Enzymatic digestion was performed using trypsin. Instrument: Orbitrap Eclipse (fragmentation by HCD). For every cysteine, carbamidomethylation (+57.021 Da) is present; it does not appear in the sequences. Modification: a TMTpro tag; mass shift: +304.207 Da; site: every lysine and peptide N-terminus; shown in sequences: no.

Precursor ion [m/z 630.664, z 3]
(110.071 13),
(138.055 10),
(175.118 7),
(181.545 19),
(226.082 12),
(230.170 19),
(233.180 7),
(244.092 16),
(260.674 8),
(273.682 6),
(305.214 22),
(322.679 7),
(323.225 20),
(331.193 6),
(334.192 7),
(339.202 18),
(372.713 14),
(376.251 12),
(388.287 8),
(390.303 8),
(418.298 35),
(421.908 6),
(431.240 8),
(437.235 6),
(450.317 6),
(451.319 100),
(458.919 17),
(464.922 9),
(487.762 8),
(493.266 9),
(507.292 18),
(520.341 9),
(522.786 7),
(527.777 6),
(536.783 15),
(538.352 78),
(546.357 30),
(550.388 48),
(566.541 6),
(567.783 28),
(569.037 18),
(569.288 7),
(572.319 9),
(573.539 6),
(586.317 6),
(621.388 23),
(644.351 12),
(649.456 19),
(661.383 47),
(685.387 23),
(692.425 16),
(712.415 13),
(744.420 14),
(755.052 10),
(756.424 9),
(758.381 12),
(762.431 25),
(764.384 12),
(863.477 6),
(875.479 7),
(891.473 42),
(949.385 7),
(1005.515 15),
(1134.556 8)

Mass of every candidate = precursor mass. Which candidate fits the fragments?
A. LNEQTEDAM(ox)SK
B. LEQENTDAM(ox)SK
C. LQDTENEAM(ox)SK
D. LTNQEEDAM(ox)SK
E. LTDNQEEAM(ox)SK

It is C, LQDTENEAM(ox)SK. Count of matched b and y ions: 7 for A, 6 for B, 11 for C, 6 for D and 7 for E.

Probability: 99%
Annotation: 451.319 y1, 538.352 y2, 685.387 y3, 756.424 y4, 418.298 b1, 546.357 b2, 661.383 b3, 762.431 b4, 891.473 b5, 1005.515 b6, 1134.556 b7, 520.341 y2-H2O, 260.674 y2-H2O²⁺, 621.388 y3-CH4SO, 334.192 y3-H2O²⁺, 692.425 y4-CH4SO, 644.351 b3-NH3, 744.420 b4-H2O, 390.303 a1, 863.477 a5, 244.092 QD internal, 305.214 whole tag